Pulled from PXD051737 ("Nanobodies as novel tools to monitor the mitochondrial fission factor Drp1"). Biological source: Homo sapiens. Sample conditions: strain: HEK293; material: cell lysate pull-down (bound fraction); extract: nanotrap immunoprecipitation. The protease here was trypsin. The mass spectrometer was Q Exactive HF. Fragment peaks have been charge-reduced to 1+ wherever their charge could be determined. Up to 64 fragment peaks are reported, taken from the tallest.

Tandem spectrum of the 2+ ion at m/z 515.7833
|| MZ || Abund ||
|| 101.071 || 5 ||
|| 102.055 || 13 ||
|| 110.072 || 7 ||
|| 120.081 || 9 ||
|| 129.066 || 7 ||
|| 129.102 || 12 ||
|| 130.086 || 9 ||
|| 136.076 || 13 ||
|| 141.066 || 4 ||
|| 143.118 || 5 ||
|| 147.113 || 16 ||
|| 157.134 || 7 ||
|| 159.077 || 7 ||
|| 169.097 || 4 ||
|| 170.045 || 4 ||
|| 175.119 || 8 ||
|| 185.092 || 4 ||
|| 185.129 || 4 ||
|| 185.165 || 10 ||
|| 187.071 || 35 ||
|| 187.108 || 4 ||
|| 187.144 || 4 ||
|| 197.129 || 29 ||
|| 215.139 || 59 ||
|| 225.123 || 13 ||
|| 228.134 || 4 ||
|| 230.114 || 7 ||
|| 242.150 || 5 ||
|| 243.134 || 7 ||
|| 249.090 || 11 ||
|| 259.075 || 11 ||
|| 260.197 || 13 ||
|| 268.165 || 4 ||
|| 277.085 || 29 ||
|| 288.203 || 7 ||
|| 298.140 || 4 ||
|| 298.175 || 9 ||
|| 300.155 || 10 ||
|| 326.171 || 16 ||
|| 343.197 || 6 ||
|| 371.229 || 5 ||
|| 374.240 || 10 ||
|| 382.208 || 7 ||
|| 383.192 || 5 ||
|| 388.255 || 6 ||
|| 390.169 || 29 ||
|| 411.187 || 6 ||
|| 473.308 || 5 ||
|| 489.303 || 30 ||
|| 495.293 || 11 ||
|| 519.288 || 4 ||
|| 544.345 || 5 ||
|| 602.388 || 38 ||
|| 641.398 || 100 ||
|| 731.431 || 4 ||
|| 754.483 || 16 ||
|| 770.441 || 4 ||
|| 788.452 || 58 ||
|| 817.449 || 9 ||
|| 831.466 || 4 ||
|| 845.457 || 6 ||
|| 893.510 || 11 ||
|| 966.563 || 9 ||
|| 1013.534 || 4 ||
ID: M(+15.99)ELPAVNLK
P(correct): 99%
Modifications: oxidation on M1
Formula: C45H79N11O14S
Calculated mass: 1029.5529 Da
Precursor error: -0.8 ppm
Share of listed intensity explained: 39%
Bond coverage: 7 of 8
Protein match: Type-1 angiotensin II receptor-associated protein (AGTRAP, Q6RW13)
Protein positions: 1-9
Protein's organism: Homo sapiens
Precursor neutral mass: 1029.552 Da
Fragment assignments: 102.055: immonium E | 129.102: y1-H2O | 130.086: y1-NH3 | 147.113: y1 | 249.090: a2 | 259.075: b2-H2O | 260.197: y2 | 268.165: internal PAV | 277.085: b2 | 326.171: b3-CH4SO | 374.240: y3 | 382.208: internal PAVN | 390.169: b3 | 473.308: y4 | 495.293: internal PAVNL | 544.345: y5 | 641.398: y6 | 754.483: y7